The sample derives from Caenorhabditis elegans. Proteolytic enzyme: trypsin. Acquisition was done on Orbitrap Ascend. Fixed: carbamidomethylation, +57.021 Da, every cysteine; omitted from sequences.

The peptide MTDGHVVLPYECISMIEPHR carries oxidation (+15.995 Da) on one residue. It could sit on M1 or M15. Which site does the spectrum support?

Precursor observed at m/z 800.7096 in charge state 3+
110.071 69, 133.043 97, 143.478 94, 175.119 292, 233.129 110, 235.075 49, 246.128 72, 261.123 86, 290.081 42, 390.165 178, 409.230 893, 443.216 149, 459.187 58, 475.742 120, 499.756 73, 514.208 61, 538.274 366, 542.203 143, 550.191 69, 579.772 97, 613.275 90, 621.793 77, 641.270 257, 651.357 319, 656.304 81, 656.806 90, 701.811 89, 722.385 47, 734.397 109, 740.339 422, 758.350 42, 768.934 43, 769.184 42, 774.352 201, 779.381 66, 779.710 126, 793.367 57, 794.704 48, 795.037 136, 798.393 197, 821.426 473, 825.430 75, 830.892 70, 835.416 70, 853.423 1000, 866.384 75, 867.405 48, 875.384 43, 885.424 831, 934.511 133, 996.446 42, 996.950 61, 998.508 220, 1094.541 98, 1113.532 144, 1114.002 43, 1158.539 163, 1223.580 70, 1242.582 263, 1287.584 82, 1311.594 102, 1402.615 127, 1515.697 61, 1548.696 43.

The modified residue is M15: MTDGHVVLPYECISM(ox)IEPHR. What is seen for b7 at 740.339, b8 at 853.423 and y7 at 885.424 fits M15 and does not fit M1.

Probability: 0.99
Fragment annotation:
110.071 → imm H
133.043 → imm C(cam)
175.119 → y1
235.075 → int. SM(ox)
261.123 → y4-17^2+
290.081 → int. EC
390.165 → int. PYE
409.230 → y3
443.216 → y7^2+
475.742 → b9^2+
499.756 → y8^2+
514.208 → a5
538.274 → y4
542.203 → b5
579.772 → y9^2+
613.275 → a6
621.793 → b11^2+
641.270 → b6
651.357 → y5
701.811 → b12^2+
734.397 → y6-64
740.339 → b7
758.350 → b13^2+
774.352 → y12^2+
779.381 → precursor-64^3+
779.710 → precursor-64^3+ isotope
794.704 → precursor-18^3+
795.037 → precursor-17^3+
798.393 → y6
821.426 → y7-64
825.430 → a8
830.892 → y13^2+
835.416 → b8-18
853.423 → b8
866.384 → b15-18^2+
875.384 → b15^2+
885.424 → y7
934.511 → y8-64
996.446 → b17^2+
996.950 → b17^2+ isotope
998.508 → y8
1094.541 → y9-64
1113.532 → b10
1158.539 → y9
1223.580 → y10-64
1242.582 → b11
1287.584 → y10
1402.615 → b12
1515.697 → b13